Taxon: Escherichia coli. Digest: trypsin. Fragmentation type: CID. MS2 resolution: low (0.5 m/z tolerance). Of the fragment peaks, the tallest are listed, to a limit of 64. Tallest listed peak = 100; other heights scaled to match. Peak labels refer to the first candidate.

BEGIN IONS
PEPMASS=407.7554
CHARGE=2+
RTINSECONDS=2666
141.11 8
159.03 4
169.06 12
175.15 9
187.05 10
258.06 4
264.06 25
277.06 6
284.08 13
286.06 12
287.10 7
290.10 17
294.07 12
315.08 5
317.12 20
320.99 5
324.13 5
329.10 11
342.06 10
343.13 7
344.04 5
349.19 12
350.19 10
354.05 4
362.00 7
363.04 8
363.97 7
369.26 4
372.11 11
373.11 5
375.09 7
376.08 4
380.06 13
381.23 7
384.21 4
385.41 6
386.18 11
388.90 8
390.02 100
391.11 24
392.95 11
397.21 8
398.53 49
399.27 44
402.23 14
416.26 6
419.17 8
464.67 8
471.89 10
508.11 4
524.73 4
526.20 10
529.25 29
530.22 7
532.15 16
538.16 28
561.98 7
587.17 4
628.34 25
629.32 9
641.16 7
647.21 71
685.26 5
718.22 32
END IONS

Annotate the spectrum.
317.12: y3, 416.26: y4, 529.25: y5, 628.34: y6, 187.05: b2, 286.06: b3, 169.06: b2-18, 159.03: a2, 258.06: a3, 398.53: precursor-18^2, 530.22: y5 isotope, 629.32: y6 isotope

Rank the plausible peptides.
DAVLVAVK
Confidence: 98%